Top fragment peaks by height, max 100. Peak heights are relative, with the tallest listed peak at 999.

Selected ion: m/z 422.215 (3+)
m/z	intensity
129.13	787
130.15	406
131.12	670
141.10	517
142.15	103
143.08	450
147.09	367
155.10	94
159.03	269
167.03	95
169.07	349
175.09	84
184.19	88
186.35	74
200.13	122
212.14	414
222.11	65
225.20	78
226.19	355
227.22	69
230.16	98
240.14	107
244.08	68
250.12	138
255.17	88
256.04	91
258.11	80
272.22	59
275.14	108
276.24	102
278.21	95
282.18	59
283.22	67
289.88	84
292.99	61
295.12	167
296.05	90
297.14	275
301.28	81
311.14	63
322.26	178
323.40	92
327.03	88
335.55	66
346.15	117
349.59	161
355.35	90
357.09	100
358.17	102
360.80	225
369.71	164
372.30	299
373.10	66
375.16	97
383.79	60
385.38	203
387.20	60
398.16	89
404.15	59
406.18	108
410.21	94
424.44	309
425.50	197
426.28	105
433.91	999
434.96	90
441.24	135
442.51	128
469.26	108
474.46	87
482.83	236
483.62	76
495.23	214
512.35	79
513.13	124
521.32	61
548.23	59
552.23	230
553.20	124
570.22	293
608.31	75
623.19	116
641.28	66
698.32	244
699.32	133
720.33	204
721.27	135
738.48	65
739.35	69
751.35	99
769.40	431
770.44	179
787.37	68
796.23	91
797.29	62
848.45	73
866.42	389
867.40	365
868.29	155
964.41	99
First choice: AASAPAKES[Phospho]PKK
Estimated confidence: almost certain, 99%
Calculated monoisotopic mass: 1263.6224 Da | From protein: Treacle protein (Tcof1, O08784) | Position in protein: 786-797 | Species: Mus musculus | Order taken from the database: P5-A6, K7-S9
What each peak is: 147.09 = y(1), 275.14 = y(2), 372.30 = y(3), 964.41 = y(8), 482.83 = y(8)++, 143.08 = b(2), 230.16 = b(3), 301.28 = b(4), 469.26 = b(6), 129.13 = y(1)-H2O, 258.11 = y(2)-NH3, 441.24 = y(4)-H3PO4, 521.32 = y(4)-H2O, 570.22 = y(5)-H3PO4, 385.38 = y(7)-H3PO4++, 548.23 = y(11)-H3PO4++, 212.14 = b(3)-H2O, 283.22 = b(4)-H2O, 226.19 = b(6)-H2O++, 398.16 = b(5) or b(9)-H3PO4++, 433.91 = y(8)-H3PO4++ or y(7)++, 373.10 = y(3) M+1

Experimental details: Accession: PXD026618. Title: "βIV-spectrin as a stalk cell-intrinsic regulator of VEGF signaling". Organism(s): Mus musculus. Recorded for this sample: material: endothelial cells; extract: phosphopeptide enrichment, Fe-NTA. Analysis was carried out on Orbitrap Fusion Lumos. Expect fragment mass errors of up to 0.5 m/z.